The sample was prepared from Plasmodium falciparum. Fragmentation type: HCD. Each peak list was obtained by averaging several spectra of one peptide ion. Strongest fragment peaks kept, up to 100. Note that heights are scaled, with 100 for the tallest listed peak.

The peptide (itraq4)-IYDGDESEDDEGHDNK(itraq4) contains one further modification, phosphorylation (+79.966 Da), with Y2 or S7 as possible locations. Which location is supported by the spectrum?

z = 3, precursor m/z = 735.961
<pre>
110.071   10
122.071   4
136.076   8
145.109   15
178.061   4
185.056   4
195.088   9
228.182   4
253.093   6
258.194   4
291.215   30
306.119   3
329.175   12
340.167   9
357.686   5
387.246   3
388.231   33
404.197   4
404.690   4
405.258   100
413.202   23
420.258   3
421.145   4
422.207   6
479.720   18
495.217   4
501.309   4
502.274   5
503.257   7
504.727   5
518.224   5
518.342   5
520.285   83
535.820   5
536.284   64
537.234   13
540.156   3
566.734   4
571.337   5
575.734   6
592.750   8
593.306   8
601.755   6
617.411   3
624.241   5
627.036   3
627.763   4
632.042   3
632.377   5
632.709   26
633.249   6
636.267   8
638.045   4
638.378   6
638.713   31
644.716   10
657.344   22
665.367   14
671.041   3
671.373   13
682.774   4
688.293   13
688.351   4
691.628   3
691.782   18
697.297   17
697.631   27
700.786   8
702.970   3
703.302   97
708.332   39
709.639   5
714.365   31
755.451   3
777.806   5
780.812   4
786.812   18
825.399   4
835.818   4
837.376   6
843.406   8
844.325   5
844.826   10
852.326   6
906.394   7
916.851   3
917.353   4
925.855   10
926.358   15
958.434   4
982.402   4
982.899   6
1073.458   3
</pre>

Fits S7, not Y2: b3 at 536.284, b4 at 593.306 and b5 at 708.332. (itraq4)-IYDGDES(ph)EDDEGHDNK(itraq4), with S7 as the site.

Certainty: near certain, 99%
Ion assignments:
- 110.071: H immonium
- 136.076: Y immonium
- 145.109: tag ion
- 195.088: GH internal
- 253.093: HD internal
- 258.194: b1
- 291.215: y1
- 329.175: y4^2+
- 357.686: y5^2+
- 387.246: y2-H2O
- 388.231: y2-NH3
- 405.258: y2
- 413.202: y6-H2O^2+
- 422.207: y6^2+
- 479.720: y7^2+
- 502.274: y3-H2O
- 503.257: y3-NH3
- 520.285: y3
- 536.284: b3
- 537.234: y8^2+
- 592.750: y9-H2O^2+
- 593.306: b4
- 601.755: y9^2+
- 636.267: y10-H3PO4^2+
- 657.344: y4
- 700.786: y11-H3PO4^2+
- 703.302: prec-H3PO4^3+
- 708.332: b5
- 714.365: y5
- 786.812: y13-H3PO4^2+
- 825.399: y6-H2O
- 837.376: b6
- 843.406: y6
- 844.325: y14-H3PO4^2+
- 852.326: b14-H3PO4^2+
- 906.394: b7-H3PO4
- 925.855: y15-H3PO4^2+
- 926.358: y15-H3PO4^2+ M+1
- 958.434: y7
- 1073.458: y8